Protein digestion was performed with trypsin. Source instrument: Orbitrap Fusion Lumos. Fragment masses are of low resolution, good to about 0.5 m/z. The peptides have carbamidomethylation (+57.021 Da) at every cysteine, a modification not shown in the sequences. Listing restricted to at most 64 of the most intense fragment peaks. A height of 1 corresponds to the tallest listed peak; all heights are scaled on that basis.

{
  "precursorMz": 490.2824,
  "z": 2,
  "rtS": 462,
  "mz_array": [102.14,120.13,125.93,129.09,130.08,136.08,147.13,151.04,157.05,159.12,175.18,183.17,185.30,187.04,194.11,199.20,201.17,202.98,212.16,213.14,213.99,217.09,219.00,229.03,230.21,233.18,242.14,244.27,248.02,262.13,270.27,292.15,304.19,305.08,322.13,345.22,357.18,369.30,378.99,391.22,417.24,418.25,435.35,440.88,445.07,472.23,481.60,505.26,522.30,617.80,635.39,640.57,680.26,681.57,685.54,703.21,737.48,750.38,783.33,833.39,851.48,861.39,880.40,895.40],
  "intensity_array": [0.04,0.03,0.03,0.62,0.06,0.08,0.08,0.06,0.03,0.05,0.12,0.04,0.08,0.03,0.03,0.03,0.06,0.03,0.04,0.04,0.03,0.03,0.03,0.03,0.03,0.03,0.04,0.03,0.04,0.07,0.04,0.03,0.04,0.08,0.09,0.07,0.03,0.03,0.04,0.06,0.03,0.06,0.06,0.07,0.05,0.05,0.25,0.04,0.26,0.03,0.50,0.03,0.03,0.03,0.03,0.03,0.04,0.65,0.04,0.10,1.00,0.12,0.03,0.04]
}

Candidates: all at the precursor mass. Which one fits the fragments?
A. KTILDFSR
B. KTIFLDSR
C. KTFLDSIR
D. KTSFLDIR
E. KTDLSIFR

Pick E, KTDLSIFR.

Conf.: almost certain, 99%
Annotated peaks:
y7 851.48
y6 750.38
y5 635.39
y4 522.30
p-H2O(2+) 481.60
y1 175.18
y7-H2O 833.39
y2 322.13
y2-NH3 305.08
b3 345.22
y3 435.35
y3-NH3 418.25
y2-H2O 304.19
b2-NH3 213.14
y4-NH3 505.26
b2-H2O 212.16
imm F 120.13
b2 230.21